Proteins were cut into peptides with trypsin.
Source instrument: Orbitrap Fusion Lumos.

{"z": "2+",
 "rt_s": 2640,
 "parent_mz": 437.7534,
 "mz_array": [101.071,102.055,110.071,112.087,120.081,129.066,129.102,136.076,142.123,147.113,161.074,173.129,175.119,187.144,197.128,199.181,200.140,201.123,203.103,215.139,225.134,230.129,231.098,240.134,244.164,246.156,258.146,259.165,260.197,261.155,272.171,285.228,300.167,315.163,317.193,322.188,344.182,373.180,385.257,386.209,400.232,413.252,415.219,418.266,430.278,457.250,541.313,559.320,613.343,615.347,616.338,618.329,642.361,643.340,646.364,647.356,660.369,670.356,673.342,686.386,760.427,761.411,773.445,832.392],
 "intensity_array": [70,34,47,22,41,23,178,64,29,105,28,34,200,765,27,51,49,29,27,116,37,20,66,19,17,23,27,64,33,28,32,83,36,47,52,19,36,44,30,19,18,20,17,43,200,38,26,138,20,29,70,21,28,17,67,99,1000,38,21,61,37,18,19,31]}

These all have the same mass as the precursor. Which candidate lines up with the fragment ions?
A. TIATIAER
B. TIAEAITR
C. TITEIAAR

Result: C, TITEIAAR. How many b and y ions match? 4 for A, 5 for B and 8 for C.

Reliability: confident, 99%
Peaks accounted for: imm(E) 102.055; imm(R-NH3) 112.087; y1 175.119; a2 187.144; b2-H2O 197.128; TE-CO internal 203.103; b2 215.139; TE internal 231.098; y2 246.156; y3-NH3 300.167; y3 317.193; ITE internal 344.182; y4-NH3 413.252; TEIA internal 415.219; y4 430.278; y5-H2O 541.313; y5 559.320; y6-H2O 642.361; y6-NH3 643.340; y6 660.369; y7 773.445